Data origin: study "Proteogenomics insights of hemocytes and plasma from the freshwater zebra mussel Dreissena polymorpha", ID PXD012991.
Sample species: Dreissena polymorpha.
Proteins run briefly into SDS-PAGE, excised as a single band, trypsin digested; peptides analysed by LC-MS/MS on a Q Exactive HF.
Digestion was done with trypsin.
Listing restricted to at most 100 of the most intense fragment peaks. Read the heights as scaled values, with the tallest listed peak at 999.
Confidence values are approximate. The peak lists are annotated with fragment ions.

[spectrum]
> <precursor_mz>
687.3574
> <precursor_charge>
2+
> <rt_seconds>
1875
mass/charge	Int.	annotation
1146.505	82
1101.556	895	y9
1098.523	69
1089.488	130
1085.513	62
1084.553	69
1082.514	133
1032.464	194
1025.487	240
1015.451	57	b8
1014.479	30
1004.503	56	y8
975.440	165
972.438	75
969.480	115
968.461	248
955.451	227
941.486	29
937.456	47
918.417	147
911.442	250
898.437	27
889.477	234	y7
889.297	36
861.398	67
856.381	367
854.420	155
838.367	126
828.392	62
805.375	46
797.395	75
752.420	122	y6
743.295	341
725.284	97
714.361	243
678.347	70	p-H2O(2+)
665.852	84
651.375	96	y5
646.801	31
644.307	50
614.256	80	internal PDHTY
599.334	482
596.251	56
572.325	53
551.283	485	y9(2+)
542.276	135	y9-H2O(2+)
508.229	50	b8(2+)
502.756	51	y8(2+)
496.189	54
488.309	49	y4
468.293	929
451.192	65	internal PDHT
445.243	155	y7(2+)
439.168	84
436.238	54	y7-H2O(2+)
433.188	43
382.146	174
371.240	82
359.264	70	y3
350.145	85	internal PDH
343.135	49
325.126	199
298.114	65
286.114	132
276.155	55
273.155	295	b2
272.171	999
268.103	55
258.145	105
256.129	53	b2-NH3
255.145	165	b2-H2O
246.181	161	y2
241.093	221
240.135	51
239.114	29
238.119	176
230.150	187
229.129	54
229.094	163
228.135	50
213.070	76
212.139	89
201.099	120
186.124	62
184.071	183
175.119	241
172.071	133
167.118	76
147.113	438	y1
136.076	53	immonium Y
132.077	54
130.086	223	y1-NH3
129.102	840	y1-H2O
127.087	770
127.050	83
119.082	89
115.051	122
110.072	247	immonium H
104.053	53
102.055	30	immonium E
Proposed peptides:
1. TK(carb)PDHTYEIVK | 90%
Formula: C61H96N16O20 | Calculated mass: 1372.6987 Da | Mass error: +1.1 ppm | Bonds covered: 9 of 10 | Neutral mass: 1372.700 Da | Residues the ladder does not order: T1-K2